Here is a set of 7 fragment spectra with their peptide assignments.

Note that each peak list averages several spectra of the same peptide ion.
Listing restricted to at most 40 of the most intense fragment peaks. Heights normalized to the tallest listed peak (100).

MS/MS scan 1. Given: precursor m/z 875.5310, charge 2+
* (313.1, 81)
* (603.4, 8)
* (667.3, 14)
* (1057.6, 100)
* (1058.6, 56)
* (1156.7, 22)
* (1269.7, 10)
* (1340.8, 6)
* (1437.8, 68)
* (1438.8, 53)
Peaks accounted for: 313.1 b3, 603.4 y5, 1057.6 y9, 1058.6 y9 M+1, 1156.7 y10, 1269.7 y11, 1340.8 y12, 1437.8 y13, 1438.8 y13 M+1
Peptide candidates:
* QALPALVPMLLETLLK [90%]
Chemical formula: C82H144N18O21S | Explained intensity: 97% | Order taken from the database: Q1-L3, P8-L11, E12-K16

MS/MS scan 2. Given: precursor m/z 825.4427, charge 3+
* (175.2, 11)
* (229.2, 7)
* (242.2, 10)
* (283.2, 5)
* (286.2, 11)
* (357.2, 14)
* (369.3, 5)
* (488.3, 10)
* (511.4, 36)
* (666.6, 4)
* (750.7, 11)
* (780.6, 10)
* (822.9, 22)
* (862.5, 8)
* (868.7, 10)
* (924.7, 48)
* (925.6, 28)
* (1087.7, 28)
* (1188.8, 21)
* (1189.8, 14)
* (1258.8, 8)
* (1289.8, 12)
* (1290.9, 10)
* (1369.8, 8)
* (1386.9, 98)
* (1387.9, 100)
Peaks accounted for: 488.3 b10++, 511.4 y5, 750.7 y14++, 780.6 y7, 822.9 y16++, 924.7 y9, 925.6 y9 M+1, 1087.7 y10, 1188.8 y11, 1189.8 y11 M+1, 1258.8 a13, 1289.8 y12, 1290.9 y12 M+1, 1369.8 y13-NH3 or b14-H2O, 1386.9 y13, 1387.9 b14
Peptide candidates:
* LLDTSATESGLPTTYGSLRPPLGK [90%]
Chemical formula: C109H180N28O37 | Explained intensity: 84% | Order taken from the database: L1-E8, S9-G10, G16-S17, L18-R19, P20-K24

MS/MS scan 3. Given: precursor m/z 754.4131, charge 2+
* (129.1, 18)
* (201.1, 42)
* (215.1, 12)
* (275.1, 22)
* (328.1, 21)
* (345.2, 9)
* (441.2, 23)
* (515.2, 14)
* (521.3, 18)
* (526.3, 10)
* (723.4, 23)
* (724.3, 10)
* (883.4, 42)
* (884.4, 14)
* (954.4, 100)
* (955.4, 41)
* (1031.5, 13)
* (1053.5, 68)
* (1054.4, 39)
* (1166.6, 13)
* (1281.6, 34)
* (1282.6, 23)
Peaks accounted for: 129.1 y1-H2O, 201.1 y2-NH3, 275.1 y3, 521.3 y5, 526.3 a5, 723.4 y7, 724.3 y7 M+1, 883.4 y8, 884.4 y8 M+1, 954.4 y9, 955.4 y9 M+1, 1053.5 y10, 1054.4 y10 M+1, 1166.6 y11, 1281.6 y12, 1282.6 y12 M+1
Peptide candidates:
* LLDIVAC(+57.02)TTVFGAK [99%]
Chemical formula: C68H114N16O20S | Explained intensity: 85% | Order taken from the database: V10-F11, G12-K14

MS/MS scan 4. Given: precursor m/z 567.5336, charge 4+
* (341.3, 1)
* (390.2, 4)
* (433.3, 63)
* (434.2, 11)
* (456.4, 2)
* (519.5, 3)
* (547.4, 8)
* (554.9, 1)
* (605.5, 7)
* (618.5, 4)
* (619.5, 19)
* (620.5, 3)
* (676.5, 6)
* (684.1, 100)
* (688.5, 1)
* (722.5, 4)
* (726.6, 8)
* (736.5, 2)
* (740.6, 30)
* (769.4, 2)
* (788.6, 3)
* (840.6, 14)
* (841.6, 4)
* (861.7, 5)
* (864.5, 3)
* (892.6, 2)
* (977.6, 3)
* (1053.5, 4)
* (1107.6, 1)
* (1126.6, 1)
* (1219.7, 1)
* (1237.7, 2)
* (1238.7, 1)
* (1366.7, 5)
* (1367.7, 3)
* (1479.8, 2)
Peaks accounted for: 390.2 b3, 433.3 y4, 434.2 y4 M+1, 456.4 b11+++, 619.5 b10++, 676.5 y12++, 684.1 b11++, 740.6 b12++, 769.4 b6, 788.6 y7, 861.7 b14++, 1053.5 b8, 1237.7 b10, 1238.7 b10 M+1, 1366.7 b11, 1367.7 b11 M+1, 1479.8 b12
Peptide candidates:
* MEELEHFHALEILELGSNR [99%]
Chemical formula: C99H155N27O32S | Explained intensity: 78% | Order taken from the database: M1-E3, L4-H6, A9-L10, L13-E14, G16-R19

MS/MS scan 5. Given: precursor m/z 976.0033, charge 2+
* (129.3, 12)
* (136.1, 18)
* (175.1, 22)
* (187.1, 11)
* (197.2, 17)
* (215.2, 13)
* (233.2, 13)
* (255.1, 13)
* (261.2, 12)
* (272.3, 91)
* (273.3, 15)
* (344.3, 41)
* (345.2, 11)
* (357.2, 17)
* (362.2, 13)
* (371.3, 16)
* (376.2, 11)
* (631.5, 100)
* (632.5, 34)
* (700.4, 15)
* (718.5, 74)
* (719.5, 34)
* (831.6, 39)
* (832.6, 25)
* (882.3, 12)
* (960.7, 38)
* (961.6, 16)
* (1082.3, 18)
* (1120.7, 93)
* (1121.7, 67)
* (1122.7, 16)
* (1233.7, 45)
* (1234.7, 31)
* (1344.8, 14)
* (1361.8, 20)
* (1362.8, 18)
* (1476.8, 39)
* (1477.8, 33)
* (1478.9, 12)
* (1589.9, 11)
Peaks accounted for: 136.1 imm(Y), 175.1 y1, 187.1 a2, 197.2 b2-H2O, 215.2 b2, 272.3 y2, 344.3 b3-H2O, 362.2 b3, 371.3 y3, 631.5 y5, 632.5 y5 M+1, 700.4 b6-H2O or y6-H2O, 718.5 y6 or b6, 831.6 y7 or b7, 960.7 y8, 961.6 y8 M+1, 1120.7 y9, 1121.7 y9 M+1, 1233.7 y10, 1234.7 y10 M+1, 1344.8 y11-NH3, 1361.8 y11, 1362.8 y11 M+1, 1476.8 y12, 1477.8 y12 M+1, 1589.9 y13
Peptide candidates:
* LTFLDQLC(+57.02)ELSPYVPR [99%]
Chemical formula: C89H139N21O26S | Explained intensity: 81% | Order taken from the database: L1-T2, E9-S11, P12-Y13

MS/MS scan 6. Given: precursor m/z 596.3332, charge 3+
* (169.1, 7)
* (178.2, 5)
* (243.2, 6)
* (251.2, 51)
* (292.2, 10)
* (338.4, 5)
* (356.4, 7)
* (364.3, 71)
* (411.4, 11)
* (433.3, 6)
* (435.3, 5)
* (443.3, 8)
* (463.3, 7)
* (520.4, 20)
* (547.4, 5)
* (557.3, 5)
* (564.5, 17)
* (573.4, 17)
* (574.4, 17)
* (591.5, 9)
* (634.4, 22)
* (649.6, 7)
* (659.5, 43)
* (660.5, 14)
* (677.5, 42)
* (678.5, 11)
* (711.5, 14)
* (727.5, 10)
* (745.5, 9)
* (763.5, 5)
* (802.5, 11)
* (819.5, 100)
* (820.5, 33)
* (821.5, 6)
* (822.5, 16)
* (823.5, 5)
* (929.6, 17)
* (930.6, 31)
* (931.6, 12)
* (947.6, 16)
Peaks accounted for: 243.2 y2-NH3, 251.2 b2, 364.3 b3, 520.4 y4, 573.4 b5-NH3, 634.4 y5, 649.6 a6, 659.5 b6-H2O, 660.5 b6-H2O M+1, 677.5 b6, 678.5 b6 M+1, 745.5 y6-NH3, 802.5 y7-NH3, 819.5 y7, 820.5 y7 M+1, 822.5 b7-H2O, 823.5 b7-H2O M+1, 947.6 y8
Peptide candidates:
* LHLILSYQGQNYPIK [99%]
Chemical formula: C84H131N21O22 | Explained intensity: 69% | Order taken from the database: L1-H2, I4-S6, G9-Q10, Y12-K15

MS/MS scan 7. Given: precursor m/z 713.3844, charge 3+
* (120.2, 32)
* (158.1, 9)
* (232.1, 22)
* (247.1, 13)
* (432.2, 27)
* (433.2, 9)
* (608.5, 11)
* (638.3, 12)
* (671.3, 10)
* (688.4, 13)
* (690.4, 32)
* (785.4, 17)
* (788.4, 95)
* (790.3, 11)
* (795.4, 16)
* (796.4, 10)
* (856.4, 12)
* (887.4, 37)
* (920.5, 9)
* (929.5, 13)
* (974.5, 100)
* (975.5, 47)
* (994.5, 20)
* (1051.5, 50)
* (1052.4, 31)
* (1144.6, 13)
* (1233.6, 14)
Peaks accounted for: 158.1 y1-NH3, 232.1 y2, 432.2 y4, 433.2 y4 M+1, 671.3 y6-H2O, 690.4 b7-H2O, 788.4 y7, 790.3 b16++, 795.4 b8, 796.4 b8 M+1, 887.4 y8, 974.5 y9, 975.5 y9 M+1, 994.5 b10, 1051.5 b11, 1052.4 b11 M+1, 1144.6 y11, 1233.6 b13-H2O
Peptide candidates:
* LMLAHAASAQGISVVEQISGR [99%]
Chemical formula: C91H156N28O29S | Explained intensity: 81% | Order taken from the database: L1-S8, A9-Q10, V15-E16, I18-S19, G20-R21

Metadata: The specimen is from Zea mays. Fragmentation | HCD. MS2 resolution: low (0.5 m/z tolerance).